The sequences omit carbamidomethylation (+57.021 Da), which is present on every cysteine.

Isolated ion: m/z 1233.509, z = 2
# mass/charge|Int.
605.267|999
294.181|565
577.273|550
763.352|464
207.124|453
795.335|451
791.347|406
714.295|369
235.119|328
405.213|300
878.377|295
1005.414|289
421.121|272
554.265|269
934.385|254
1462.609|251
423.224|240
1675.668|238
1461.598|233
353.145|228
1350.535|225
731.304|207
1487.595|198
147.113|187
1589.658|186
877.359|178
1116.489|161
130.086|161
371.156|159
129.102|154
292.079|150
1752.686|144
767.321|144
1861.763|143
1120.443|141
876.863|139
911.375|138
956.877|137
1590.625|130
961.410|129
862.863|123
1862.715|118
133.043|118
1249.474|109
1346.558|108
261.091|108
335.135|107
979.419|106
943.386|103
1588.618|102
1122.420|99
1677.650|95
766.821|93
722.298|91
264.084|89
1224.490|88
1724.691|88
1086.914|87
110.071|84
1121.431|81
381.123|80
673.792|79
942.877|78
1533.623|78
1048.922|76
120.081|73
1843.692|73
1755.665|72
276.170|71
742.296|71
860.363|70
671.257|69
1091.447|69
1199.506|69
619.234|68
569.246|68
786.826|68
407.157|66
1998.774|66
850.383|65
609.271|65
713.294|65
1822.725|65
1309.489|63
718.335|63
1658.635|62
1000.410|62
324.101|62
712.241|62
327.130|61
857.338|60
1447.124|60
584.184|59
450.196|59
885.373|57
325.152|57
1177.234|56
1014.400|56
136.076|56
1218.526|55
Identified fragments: 110.071 [immonium H]; 120.081 [immonium F]; 129.102 [y1-H2O]; 130.086 [y1-NH3]; 133.043 [immonium C(cam)]; 136.076 [immonium Y]; 147.113 [y1]; 207.124 [internal PH-CO]; 235.119 [internal PH]; 261.091 [internal ME]; 264.084 [internal CM-CO]; 276.170 [y2-H2O]; 292.079 [internal CM]; 294.181 [y2]; 324.101 [internal YC]; 353.145 [b4-H2O]; 371.156 [b4]; 381.123 [internal GYC]; 405.213 [y3-H2O]; 407.157 [internal DAGY]; 421.121 [internal CME]; 423.224 [y3]; 450.196 [b5-H2O]; 554.265 [y4]; 577.273 [a6]; 584.184 [internal YCME]; 605.267 [b6]; 609.271 [b11 2+]; 673.792 [b12 2+]; 714.295 [y5]; 722.298 [b13-H2O 2+]; 731.304 [b13 2+]; 763.352 [a7]; 766.821 [b14 2+]; 767.321 [b14 2+ 13C]; 786.826 [b15-NH3 2+]; 791.347 [b7]; 795.335 [b15 2+]; 850.383 [a8]; 860.363 [b8-H2O]; 876.863 [b16 2+]; 877.359 [y6]; 878.377 [b8]; 934.385 [y7]; 956.877 [b17 2+]; 961.410 [b9-H2O]; 979.419 [b9]; 1005.414 [y8]; 1086.914 [b19 2+]; 1116.489 [b10]; 1120.443 [y9]; 1224.490 [precursor-H2O 2+]; 1249.474 [y10]; 1346.558 [b12]; 1350.535 [y11]; 1461.598 [b13]; 1462.609 [b13 13C]; 1487.595 [y12]; 1589.658 [b15]; 1658.635 [y14-NH3]; 1675.668 [y14]; 1861.763 [y15]
Best hit: (pyro)-QATSPHWSTHTEDAGYCMEFK
ID confidence: confident, 99%
Alternative assignments: none
Monoisotopic mass: 2465.0052 Da
Protein: Somatomedin-B and thrombospondin type-1 domain-containing protein (SBSPON, Q8IVN8)
Observed mass: 2465.003 Da
Stretches of unproven order: Q1-S4, P5-H6

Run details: The sample originates from Homo sapiens. Conditions of this sample: clinical group: histologically normal; time: adult; material: urinary bladder; extract: basic reversed-phase peptide fractionation; method: basic reversed-phase fractionation, LTQ Orbitrap Elite; fraction: 07. The peptides result from digestion with trypsin. Fragmented by HCD.